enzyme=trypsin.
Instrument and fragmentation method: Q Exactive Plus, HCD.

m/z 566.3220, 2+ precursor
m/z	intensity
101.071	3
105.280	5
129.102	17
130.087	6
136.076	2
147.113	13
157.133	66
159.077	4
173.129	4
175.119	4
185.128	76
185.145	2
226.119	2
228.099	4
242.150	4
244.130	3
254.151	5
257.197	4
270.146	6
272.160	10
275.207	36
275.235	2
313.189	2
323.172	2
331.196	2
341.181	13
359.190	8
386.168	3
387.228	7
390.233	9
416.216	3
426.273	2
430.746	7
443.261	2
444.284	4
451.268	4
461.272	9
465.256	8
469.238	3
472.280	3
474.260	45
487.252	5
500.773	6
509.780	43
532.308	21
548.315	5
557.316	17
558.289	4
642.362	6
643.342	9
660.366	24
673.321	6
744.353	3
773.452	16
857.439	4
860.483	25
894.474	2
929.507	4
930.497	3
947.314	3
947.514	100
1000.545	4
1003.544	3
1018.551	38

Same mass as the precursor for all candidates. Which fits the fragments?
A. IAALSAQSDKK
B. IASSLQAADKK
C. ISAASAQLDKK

B, namely IASSLQAADKK. Matched b and y ions: 9 for A, 19 for B and 9 for C.

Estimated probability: 0.99
Peak assignments: 101.07: immonium Q; 129.10: y1-H2O+; 130.09: y1-NH3+; 147.11: y1+; 157.13: a2+; 159.08: int AS; 185.13: b2+; 242.15: int LQ; 244.13: int DK; 254.15: b3-H2O+; 257.20: y2-H2O+; 272.16: b3+; 275.21: y2+; 313.19: int LQA; 331.20: a4+; 341.18: b4-H2O+; 359.19: b4+; 386.17: int QAAD; 387.23: y7++; 390.23: y3+; 416.22: int SSLQ; 430.75: y8++; 443.26: y4-H2O+; 444.28: a5+; 461.27: y4+; 465.26: y9-H2O++; 472.28: b5+; 474.26: y9++; 500.77: y10-H2O++; 509.78: y10++; 532.31: y5+; 557.32: precursor-H2O++; 642.36: y6-H2O+; 643.34: y6-NH3+; 660.37: y6+; 773.45: y7+; 857.44: b9+; 860.48: y8+; 929.51: y9-H2O+; 930.50: y9-NH3+; 947.51: y9+; 1000.55: y10-H2O+; 1018.55: y10+